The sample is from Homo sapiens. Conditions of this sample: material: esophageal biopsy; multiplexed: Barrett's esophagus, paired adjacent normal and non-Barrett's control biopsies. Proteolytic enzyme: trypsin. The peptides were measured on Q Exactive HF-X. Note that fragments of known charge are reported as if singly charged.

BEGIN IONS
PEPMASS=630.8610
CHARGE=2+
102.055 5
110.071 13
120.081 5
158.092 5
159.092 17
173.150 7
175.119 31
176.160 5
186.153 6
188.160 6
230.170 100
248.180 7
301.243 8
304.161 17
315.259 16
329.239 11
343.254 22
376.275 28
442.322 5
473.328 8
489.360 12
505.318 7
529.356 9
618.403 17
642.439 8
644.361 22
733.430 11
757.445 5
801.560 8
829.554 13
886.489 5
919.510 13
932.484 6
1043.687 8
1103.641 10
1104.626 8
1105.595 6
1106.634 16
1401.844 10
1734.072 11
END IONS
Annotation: 175.119: y1 +R, 304.161: y2 +E, 932.484: y7, 329.239: b1 +[TMT6plex]-V, 442.322: b2 +L, 529.356: b3 +S, 642.439: b4 +I, 158.092: y1-NH3, 301.243: a1, 102.055: Imm-E, 159.092: Imm-W, 230.170: tag ion
Proposed peptides:
* [TMT6plex]-VLSIWEER: 0.99
Chemical formula: C55[13C]4H94N13[15N]O16 | Theoretical neutral mass: 1259.7077 Da | Precursor mass error: -0.2 ppm | Intensity explained: 42% | Taxon: Homo sapiens | Stretches of unproven order: W5-E6